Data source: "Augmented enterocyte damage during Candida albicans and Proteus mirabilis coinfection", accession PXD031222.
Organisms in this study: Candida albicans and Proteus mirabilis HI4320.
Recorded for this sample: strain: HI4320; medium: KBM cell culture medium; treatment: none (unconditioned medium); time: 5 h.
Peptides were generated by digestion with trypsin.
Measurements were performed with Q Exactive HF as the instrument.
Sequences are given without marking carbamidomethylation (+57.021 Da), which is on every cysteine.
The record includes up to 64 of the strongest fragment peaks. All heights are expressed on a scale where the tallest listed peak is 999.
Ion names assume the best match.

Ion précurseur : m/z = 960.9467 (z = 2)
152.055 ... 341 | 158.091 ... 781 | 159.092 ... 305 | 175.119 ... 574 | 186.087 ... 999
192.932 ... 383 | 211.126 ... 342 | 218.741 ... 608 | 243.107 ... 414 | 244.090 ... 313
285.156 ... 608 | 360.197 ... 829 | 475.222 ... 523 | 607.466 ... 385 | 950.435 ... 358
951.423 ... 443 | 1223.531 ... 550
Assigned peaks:
ion	m/z
y1 +R	175.119
y3 +AN	360.197
y4 +D	475.222
y8	950.435
y10 +CI	1223.531
b2 +NA	186.087
b3 +V	285.156
a2	158.091
int GAD	244.090
Plausible peptides:
1) NAVGADAVCIFVNDDANR (0.90)
Formula: C79H125N25O29S
Mass error: -0.4 ppm
Matched intensity: 63%
Cleavages seen: 7 of 17
Protein match: D-lactate dehydrogenase (ldhA, B4ETR2)
Species: Proteus mirabilis
Observed mass: 1919.879 Da
Order taken from the database: N1-A2, G4-V8, C9-I10, F11-D14, A16-N17